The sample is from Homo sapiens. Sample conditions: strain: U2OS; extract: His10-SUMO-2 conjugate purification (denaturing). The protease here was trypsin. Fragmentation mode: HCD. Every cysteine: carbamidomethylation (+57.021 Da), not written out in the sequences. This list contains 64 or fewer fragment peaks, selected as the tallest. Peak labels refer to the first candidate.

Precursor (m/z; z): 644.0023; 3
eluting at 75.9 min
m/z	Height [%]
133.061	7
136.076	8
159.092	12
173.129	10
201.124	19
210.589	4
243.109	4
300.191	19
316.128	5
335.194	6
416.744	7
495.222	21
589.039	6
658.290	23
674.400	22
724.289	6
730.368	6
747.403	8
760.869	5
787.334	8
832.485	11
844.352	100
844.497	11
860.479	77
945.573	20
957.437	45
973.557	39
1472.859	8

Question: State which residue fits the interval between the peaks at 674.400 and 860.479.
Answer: The residue matching the gap of 186.079 is tryptophan (W), residue mass 186.079.

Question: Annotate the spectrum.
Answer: 335.194 y3 | 495.222 y4 | 658.290 y5 | 787.334 y6 | 844.352 y7 | 957.437 y8 | 674.400 b6 | 860.479 b7 | 973.557 b8 | 159.092 y3-H2O 2+ | 832.485 a7 | 945.573 a8 | 136.076 Imm-Y

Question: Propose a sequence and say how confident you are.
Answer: IYRGALWILGEYCSTK 99%

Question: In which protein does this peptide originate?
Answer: Coatomer subunit beta (COPB1, P53618), residues 454 to 469.

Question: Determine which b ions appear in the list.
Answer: b6, b7 and b8.